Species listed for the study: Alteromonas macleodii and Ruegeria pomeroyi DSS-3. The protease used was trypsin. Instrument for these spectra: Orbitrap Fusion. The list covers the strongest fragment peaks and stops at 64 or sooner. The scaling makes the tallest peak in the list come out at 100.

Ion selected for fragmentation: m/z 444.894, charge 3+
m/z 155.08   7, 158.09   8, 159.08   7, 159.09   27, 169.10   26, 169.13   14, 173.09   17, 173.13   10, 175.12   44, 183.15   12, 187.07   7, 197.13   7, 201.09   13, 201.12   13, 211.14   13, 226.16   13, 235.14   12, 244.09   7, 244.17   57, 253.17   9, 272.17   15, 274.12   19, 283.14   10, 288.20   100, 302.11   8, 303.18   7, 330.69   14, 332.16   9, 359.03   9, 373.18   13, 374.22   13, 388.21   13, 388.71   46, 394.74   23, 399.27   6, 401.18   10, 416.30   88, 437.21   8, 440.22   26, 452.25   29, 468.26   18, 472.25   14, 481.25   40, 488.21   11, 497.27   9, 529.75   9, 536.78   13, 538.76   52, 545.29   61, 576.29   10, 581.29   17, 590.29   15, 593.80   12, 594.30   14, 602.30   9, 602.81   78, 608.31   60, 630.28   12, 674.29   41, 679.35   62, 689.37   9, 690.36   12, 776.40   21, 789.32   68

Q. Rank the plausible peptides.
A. {"GADWDRTDLRK": "99%"}

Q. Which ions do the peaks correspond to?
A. y3 at 416.30; y9^2 at 602.81; y8^2 at 545.29; y7^2 at 452.25; W immonium at 159.09; y6^2 at 394.74; y9-NH3^2 at 594.30; internal DRT at 373.18; y8-NH3^2 at 536.78; y9-H2O^2 at 593.80; internal DRTD at 488.21; b3 at 244.09; y3-NH3 at 399.27

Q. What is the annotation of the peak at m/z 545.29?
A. Ion y8^2 is the peak at m/z 545.29: the last 8 residues (WDRTDLRK), charge 2+.

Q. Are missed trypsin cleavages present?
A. Missed sites: 2, after R6 and R10.

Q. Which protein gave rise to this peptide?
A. Porin domain-containing protein (SPO2290, Q5LR41, Ruegeria pomeroyi), residues 106 to 116.

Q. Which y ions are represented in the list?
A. y3, y6, y7, y8 and y9.